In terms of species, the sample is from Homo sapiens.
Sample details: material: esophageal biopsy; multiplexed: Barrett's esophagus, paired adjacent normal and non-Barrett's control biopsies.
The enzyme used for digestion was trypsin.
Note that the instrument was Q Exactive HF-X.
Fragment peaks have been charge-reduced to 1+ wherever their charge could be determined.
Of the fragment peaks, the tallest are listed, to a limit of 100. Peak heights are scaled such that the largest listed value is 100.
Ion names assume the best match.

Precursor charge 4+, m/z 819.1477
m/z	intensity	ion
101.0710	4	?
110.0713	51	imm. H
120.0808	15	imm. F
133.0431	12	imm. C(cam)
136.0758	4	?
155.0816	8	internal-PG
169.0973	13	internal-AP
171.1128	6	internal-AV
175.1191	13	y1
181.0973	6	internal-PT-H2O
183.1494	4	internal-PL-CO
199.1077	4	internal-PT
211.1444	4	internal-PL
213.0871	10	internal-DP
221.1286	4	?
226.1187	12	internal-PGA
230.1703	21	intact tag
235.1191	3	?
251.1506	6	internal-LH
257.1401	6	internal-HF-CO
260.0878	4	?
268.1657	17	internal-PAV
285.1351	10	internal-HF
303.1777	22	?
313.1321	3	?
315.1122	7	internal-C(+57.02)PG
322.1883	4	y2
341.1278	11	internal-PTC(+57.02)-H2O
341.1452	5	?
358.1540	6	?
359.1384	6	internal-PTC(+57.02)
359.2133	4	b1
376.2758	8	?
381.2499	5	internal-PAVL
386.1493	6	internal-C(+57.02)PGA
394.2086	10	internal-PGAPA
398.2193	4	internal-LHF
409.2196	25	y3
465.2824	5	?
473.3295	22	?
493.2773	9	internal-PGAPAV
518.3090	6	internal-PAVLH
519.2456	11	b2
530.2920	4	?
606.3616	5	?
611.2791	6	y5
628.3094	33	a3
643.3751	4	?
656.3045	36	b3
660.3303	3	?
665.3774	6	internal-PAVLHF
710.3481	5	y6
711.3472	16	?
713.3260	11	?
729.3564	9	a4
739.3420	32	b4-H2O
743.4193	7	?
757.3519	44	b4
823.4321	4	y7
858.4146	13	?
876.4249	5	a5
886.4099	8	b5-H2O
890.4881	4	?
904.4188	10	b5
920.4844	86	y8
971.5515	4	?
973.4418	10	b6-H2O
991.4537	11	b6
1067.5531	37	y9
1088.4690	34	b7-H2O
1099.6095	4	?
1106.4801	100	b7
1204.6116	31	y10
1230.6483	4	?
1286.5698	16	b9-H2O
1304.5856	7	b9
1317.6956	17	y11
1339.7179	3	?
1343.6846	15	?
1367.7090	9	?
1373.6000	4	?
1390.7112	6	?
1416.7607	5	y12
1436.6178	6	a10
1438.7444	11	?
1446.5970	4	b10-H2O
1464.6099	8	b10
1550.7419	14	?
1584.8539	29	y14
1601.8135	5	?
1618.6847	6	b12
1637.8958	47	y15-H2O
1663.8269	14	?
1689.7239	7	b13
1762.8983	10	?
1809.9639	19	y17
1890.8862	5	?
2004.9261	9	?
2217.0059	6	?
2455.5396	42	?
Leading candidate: (+229.16)-EC(+57.02)HTFSDPTC(+57.02)PGAPAVLHFPLVSDSFR (99%)
Theoretical neutral mass: 3272.5586 Da; Precursor mass error: +0.9 ppm; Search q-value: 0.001; Order not shown by the fragments: P8-T9, P11-G12, P14-A15, S23-D24